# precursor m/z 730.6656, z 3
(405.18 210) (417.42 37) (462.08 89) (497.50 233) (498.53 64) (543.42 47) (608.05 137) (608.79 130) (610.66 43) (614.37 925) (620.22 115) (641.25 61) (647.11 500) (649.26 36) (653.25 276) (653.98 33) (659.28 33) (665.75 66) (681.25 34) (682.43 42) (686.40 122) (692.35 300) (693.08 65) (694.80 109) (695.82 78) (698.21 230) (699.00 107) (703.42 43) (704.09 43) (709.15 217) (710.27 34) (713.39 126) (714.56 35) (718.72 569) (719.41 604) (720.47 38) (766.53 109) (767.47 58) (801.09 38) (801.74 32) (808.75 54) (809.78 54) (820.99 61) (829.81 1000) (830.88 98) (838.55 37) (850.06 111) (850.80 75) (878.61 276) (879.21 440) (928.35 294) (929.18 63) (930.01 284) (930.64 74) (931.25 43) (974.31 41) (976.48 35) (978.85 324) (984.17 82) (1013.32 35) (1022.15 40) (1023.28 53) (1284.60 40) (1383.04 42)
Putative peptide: FSTVGS[Phospho]DSDEYNPTLPKPR (fairly confident)
Mods: phosphorylation on S6; Chemical formula: C92H141N24O36P; Calculated monoisotopic mass: 2188.9678 Da; Mass error: +3.3 ppm; Cleavages seen: 11 of 18; Protein's organism: Arabidopsis thaliana
Ions assigned: y8^2+ at 462.08; y4 at 497.50; y4 13C at 498.53; y9^2+ at 543.42; y10^2+ at 608.05; y17-98^3+ at 620.22; b6-18 at 641.25; b6 at 659.28; parent-98^3+ at 698.21; y12^2+ at 709.15; y13^2+ at 766.53; y14-98^2+ at 801.09; y15-98^2+ at 829.81; y14^2+ at 850.06; y15^2+ at 878.61; y16-98^2+ at 879.21; y16^2+ at 928.35; b9 at 976.48; y17^2+ at 978.85; y18^2+ at 1022.15; b12-98 at 1284.60

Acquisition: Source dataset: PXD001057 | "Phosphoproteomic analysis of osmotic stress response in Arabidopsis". Organism(s): Arabidopsis thaliana. Sample conditions: strain: Columbia-0; genotype: wild type; time: 10 d growth, 5 min treatment; medium: modified Murashige and Skoog liquid medium with 1% sucrose; extract: soluble fraction, phosphopeptides enriched by TiO2; fraction: SCX fraction 8. Data were collected on LTQ Orbitrap. The fragment scans are low resolution (about ±0.5 m/z).